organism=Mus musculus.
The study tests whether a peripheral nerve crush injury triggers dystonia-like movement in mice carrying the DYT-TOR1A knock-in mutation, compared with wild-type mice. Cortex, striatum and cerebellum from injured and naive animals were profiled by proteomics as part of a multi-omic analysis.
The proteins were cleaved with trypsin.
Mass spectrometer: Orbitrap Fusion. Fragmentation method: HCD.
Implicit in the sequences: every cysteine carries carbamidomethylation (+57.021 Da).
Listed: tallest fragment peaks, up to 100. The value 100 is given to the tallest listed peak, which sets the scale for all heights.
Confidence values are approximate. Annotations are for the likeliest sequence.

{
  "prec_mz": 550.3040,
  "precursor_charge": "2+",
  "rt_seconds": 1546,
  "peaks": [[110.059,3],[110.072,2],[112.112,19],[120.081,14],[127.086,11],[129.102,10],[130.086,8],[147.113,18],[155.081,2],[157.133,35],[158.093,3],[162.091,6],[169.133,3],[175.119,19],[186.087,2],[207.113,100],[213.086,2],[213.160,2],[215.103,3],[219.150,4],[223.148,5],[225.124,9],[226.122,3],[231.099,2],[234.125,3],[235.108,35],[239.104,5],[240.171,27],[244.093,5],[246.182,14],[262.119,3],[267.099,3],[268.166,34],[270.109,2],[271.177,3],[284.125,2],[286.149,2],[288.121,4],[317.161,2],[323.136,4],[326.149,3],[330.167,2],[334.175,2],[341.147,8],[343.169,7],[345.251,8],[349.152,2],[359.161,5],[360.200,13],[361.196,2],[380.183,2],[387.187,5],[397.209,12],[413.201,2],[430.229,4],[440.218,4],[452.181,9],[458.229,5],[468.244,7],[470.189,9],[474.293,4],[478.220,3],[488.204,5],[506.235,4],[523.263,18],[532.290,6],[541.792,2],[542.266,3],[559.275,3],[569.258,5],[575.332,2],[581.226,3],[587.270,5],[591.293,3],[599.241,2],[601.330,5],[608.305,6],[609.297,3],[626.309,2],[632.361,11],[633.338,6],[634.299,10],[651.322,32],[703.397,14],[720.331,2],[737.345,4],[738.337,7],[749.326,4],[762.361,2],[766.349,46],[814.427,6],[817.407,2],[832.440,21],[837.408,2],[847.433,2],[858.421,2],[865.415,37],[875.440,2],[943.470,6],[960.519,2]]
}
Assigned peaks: 147.11 y1+ +K, 246.18 y2+ +V, 345.25 y3+ +V, 474.29 y4+ +E, 575.33 y5+ +T, 632.36 y6+ +G, 703.40 y7+ +A, 832.44 y8+ +E, 268.17 b2+ +(+26.02)-IQ, 397.21 b3+ +E, 468.24 b4+ +A, 626.31 b6+ +GT, 129.10 y1-H2O+, 130.09 y1-NH3+, 814.43 y8-H2O+, 943.47 y9-NH3+, 380.18 b3-NH3+, 608.31 b6-H2O+, 609.30 b6-NH3+, 737.35 b7-H2O+, 738.34 b7-NH3+, 837.41 b8-NH3+, 112.11 a1+, 240.17 a2+, 541.79 prec-NH3++, 270.11 int(GTE-H2O), 288.12 int(GTE), 330.17 int(TEV), 387.19 int(GTEV)
Likeliest peptide: (+26.02)-IQEAGTEVVK
Assignment confidence: 90%
Mods: an acetaldehyde adduct on the N-terminus; Precursor mass error: +1.2 ppm; Cleavages seen: 8 of 9; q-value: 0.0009; Protein: Malate dehydrogenase, mitochondrial (Mdh2, P08249); Position in protein: 230-239; Species: Mus musculus; Measured neutral mass: 1098.593 Da